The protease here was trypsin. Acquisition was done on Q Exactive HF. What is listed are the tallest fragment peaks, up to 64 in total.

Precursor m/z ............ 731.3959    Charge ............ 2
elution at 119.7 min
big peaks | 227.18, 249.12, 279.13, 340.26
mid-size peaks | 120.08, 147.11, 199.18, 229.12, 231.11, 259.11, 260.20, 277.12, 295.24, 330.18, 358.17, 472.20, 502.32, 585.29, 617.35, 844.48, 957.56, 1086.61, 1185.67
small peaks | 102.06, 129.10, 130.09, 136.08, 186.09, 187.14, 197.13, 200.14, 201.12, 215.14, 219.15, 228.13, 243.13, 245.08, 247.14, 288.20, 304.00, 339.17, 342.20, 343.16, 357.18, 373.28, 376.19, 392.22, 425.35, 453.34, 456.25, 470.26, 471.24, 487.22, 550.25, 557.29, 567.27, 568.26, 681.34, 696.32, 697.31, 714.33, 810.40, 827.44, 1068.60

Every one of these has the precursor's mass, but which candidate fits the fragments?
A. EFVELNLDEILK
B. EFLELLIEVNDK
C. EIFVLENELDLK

A, namely EFVELNLDEILK. Matches (b and y ions) = 11 for A, 5 for B and 4 for C.

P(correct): 99%
Interpreted peaks: 102.06 [a1] | 120.08 [imm(F)] | 129.10 [y1-H2O] | 130.09 [y1-NH3] | 147.11 [y1] | 199.18 [internal IL-CO] | 200.14 [internal LN-CO] | 201.12 [internal VE-CO] | 215.14 [internal EL-CO] | 219.15 [internal FV-CO] | 227.18 [internal IL] | 228.13 [internal LN] | 229.12 [internal VE] | 243.13 [internal EL] | 245.08 [internal DE] | 247.14 [internal FV] | 249.12 [a2] | 259.11 [b2-H2O] | 260.20 [y2] | 277.12 [b2] | 339.17 [internal ELN-H2O] | 342.20 [internal VEL] | 343.16 [internal NLD] | 357.18 [internal ELN] | 358.17 [b3-H2O] | 373.28 [y3] | 376.19 [b3] | 456.25 [internal VELN] | 470.26 [internal ELNL] | 471.24 [internal LDEI] | 472.20 [internal NLDE] | 487.22 [b4-H2O] | 502.32 [y4] | 617.35 [y5] | 844.48 [y7] | 957.56 [y8] | 1068.60 [y9-H2O] | 1086.61 [y9] | 1185.67 [y10]